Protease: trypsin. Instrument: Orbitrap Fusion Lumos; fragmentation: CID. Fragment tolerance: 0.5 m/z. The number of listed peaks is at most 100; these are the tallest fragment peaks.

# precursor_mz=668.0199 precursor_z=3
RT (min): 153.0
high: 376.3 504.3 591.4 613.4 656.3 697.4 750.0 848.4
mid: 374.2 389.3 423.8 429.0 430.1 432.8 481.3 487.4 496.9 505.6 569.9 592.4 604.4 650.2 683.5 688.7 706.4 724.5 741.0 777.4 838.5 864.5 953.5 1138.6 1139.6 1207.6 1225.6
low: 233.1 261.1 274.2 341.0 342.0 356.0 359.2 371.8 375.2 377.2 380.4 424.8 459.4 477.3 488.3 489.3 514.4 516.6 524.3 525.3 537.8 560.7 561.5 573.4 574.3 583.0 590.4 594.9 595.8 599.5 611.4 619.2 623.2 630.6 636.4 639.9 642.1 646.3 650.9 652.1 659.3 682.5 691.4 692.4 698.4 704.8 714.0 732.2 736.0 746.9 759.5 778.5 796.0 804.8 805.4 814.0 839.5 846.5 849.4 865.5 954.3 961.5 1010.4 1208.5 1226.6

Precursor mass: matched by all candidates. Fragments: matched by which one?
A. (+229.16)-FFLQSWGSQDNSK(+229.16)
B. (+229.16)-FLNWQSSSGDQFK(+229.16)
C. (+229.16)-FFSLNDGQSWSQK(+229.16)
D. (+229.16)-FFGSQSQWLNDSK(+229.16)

Option: C; peptide: (+229.16)-FFSLNDGQSWSQK(+229.16).

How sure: high
Ion assignments: 376.3: y1; 389.3: y4²⁺; 432.8: y5²⁺; 487.4: y2-NH3; 488.3: y2-NH3 iso1; 496.9: y6²⁺ or b7-H2O²⁺; 504.3: y2; 505.6: b7²⁺; 524.3: b2; 569.9: b8²⁺; 583.0: y8²⁺; 591.4: y3; 592.4: y3 iso1; 604.4: b9-H2O²⁺; 611.4: b3; 613.4: b9²⁺; 639.9: y9²⁺; 697.4: b10-H2O²⁺; 706.4: b4-H2O or b10²⁺; 724.5: b4; 741.0: b11-H2O²⁺; 750.0: b11²⁺; 759.5: y4-H2O; 777.4: y4; 778.5: y4 iso1; 838.5: b5; 839.5: b5 iso1; 846.5: y5-H2O; 864.5: y5; 865.5: y5 iso1; 953.5: b6; 954.3: b6 iso1; 1010.4: b7; 1138.6: b8; 1139.6: b8 iso1; 1207.6: b9-H2O; 1225.6: b9; 1226.6: b9 iso1